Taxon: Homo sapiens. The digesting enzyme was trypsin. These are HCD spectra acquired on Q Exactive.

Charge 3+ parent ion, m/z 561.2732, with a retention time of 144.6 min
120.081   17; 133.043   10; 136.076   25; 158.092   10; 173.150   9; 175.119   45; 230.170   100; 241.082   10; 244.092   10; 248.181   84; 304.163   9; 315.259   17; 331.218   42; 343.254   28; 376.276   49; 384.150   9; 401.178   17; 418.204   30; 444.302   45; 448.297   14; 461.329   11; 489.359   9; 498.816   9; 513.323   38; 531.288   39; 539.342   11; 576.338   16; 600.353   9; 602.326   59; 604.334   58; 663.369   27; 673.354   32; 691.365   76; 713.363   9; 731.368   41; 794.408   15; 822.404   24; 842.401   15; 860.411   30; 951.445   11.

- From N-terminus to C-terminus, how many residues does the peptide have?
  Length: 12 residues.

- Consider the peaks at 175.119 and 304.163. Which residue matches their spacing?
  Between the peaks lies a gap of 129.044, matching glutamate (E), for which the residue mass is 129.043.

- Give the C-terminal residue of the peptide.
  Arginine (R).

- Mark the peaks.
  133.04 [immonium C(cam)]; 158.09 [y1-NH3]; 175.12 [y1]; 230.17 [cleaved tag]; 244.09 [int(NE)]; 304.16 [y2]; 331.22 [b1]; 401.18 [y3-NH3]; 418.20 [y3]; 444.30 [b2]; 531.29 [y4]; 576.34 [a3]; 602.33 [y5]; 604.33 [b3]; 663.37 [a4]; 673.35 [b4-H2O]; 691.37 [b4]; 713.36 [y6-H2O]; 731.37 [y6]; 794.41 [a5]; 822.40 [b5]; 842.40 [y7-H2O]; 860.41 [y7]; 951.45 [b6]

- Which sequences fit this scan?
  1. [TMT6plex]-TLC[Carbamidomethyl]SMEEAINER	high, 99%

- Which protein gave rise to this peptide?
  Resistin (RETN, Q9HD89), residues 20 to 31.